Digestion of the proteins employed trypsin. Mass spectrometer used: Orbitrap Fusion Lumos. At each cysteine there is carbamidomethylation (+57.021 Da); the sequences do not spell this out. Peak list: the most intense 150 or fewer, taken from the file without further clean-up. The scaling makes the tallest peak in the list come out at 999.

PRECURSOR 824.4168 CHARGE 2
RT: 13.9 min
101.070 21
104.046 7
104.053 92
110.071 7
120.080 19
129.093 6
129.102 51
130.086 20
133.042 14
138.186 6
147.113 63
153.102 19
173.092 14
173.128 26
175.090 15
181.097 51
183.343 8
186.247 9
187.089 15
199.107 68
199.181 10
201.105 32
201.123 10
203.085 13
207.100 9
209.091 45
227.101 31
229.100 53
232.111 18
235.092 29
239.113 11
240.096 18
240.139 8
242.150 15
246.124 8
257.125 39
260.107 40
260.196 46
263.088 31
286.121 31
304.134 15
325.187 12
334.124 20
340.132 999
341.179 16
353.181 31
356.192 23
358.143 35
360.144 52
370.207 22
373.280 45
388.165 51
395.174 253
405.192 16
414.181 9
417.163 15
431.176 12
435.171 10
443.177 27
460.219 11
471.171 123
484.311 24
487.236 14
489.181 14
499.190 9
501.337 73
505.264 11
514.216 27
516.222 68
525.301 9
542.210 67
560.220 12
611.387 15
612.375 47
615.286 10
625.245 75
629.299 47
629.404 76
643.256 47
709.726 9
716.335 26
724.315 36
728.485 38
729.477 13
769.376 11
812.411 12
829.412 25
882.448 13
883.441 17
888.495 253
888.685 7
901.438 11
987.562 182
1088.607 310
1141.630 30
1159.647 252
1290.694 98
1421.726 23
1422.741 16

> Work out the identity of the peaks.
ion	m/z
y1	147.11
y2	260.20
y3	373.28
y4	501.34
y7	888.50
y8	987.56
y9	1088.61
y10	1159.65
y11	1290.69
y12	1421.73
b2	227.10
b3	358.14
b4	489.18
b5	560.22
y1-H2O	129.10
y1-NH3	130.09
y4-NH3	484.31
y5-NH3	612.38
y10-H2O	1141.63
b2-H2O	209.09
b3-H2O	340.13
b4-H2O	471.17
b5-H2O	542.21
b6-H2O	643.26
a2	199.11
internal AT	173.09
internal TV-CO	173.13
internal MA-CO	175.09
internal PM-CO	201.11
internal TV	201.12
internal MA	203.09
internal PM	229.10
internal VC-CO	232.11
internal MM-CO	235.09
internal QL	242.15
internal QQ	257.13
internal VC	260.11
internal MM	263.09
internal MAT-H2O	286.12
internal MAT	304.13
internal MMA	334.12
internal VQQ	356.19
internal QQL	370.21
internal CVQ	388.17
internal PMMA	431.18
internal MMAT	435.17
internal TVCV	460.22
internal CVQQ	516.22
Imm-Q	101.07
Imm-M	104.05
Imm-C(cam)	133.04
y12 isotope	1422.74

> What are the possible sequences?
  EPMMATVCVQQLLK (almost certain, 99%)

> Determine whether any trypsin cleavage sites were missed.
There are none.